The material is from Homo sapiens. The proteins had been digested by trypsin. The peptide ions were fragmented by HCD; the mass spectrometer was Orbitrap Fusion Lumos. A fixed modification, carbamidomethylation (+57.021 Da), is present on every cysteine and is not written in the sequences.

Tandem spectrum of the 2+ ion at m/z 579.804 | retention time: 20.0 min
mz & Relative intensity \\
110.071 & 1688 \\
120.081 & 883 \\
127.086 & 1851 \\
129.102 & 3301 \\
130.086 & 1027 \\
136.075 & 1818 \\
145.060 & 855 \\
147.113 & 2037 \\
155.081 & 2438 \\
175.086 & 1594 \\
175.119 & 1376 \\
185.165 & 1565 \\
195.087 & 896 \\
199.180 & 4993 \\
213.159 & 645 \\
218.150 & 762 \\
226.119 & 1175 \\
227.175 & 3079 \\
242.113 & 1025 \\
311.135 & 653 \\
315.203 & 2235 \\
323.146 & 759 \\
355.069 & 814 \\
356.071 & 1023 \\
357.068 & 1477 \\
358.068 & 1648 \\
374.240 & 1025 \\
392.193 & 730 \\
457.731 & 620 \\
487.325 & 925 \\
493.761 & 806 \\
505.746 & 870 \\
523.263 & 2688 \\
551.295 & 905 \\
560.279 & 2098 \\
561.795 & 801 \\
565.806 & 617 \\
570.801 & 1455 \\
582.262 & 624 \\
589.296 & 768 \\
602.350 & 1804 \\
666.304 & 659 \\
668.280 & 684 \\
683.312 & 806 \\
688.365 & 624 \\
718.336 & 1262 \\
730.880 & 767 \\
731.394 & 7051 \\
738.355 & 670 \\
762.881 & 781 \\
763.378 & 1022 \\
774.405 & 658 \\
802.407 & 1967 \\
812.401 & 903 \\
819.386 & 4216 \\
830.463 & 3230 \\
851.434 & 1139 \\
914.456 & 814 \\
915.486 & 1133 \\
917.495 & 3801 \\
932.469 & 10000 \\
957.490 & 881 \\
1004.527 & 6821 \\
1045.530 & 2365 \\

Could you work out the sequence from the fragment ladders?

The precursor at m/z 579.804, charge 2+, has a neutral mass of 1157.593 Da.

y series read C-terminus first; origin at water plus a proton (19.018):
y1 147.113: +128.095 = K
y2 218.150: +71.037 = A
y 374.240: +156.090 = a gap that may be R, or G + V (this step gives no order)
y 487.325: +113.085 = L/I
y 602.350: +115.025 = D
y 731.394: +129.044 = E
y 830.463: +99.069 = V
y 917.495: +87.032 = S
y 1004.527: +87.032 = S
Beyond the last y ion, up to the whole peptide (MH+): 154.07 = a gap that may be G + P (this step gives no order)

The b series goes from the N-terminus, and its starting value is a proton (1.007):
b2 155.081: +154.074 = a gap that may be G + P (this step gives no order)
b3 242.113: +87.032 = S

That gives [154.074 Da]SSVEDL[156.090 Da]AK; these steps do not settle the rest. L is written for L/I.

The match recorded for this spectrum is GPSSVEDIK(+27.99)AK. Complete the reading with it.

Gap 154.074 -> GP (154.074)
Gap 156.090 -> K(+27.99) (156.090)
Calculated mass 1157.593 Da; observed 1157.593 Da.

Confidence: 90%
Peak assignments:
731.394  y6
1004.527  y9
917.495  y8
129.102  y1-H2O
830.463  y7
155.081  b2
147.113  y1
127.086  a2
602.350  y5
570.801  precursor-H2O 2+
130.086  y1-NH3
242.113  b3
374.240  y3
487.325  y4
551.295  y10 2+
493.761  y9-H2O 2+
218.150  y2
311.135  b4-H2O